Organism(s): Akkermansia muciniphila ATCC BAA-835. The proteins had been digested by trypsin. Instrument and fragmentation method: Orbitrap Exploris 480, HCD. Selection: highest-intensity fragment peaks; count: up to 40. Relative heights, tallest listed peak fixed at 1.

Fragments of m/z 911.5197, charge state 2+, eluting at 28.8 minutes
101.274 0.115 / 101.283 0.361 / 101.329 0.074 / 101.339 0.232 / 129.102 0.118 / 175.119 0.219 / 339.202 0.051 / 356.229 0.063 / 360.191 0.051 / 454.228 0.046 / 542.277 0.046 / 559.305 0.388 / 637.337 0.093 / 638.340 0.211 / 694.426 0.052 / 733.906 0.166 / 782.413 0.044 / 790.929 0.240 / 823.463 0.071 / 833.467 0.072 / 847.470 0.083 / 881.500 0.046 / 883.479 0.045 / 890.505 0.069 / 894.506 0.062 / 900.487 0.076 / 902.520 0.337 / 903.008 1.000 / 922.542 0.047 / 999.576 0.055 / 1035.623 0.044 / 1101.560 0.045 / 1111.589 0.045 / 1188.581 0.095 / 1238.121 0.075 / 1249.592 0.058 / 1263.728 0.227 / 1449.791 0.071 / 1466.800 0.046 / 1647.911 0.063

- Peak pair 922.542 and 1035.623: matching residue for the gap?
  Subtraction gives 113.081, which matches the residue mass of leucine or isoleucine (L/I) (113.084).

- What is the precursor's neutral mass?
  1821.025 Da, the result of (m/z minus 1.00728) times 2.

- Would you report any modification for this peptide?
  Nope.

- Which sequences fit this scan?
  KINPAAVEVLLDNNRR
ID confidence: secure

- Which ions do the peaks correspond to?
    175.12 y1
  339.20 b3-17
  356.23 b3
  542.28 y4-17
  559.31 y4
  694.43 b7
  733.91 y13(2+)
  782.41 y14-17(2+)
  790.93 y14(2+)
  823.46 b8
  847.47 y15(2+)
  883.48 y7-17
  900.49 y7
  902.52 precursor-18(2+)
  903.01 precursor-17(2+)
  922.54 b9
  999.58 y8
  1035.62 b10
  1111.59 y9-17
  1263.73 b12
  1449.79 y13-17
  1466.80 y13
  1647.91 b15

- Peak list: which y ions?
  y1, y4, y7, y8, y13, y14 and y15.

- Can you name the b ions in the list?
  b3, b7, b8, b9, b10, b12 and b15.

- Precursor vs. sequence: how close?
  Since the calculated m/z is 911.5183, the error works out to +1.5 ppm.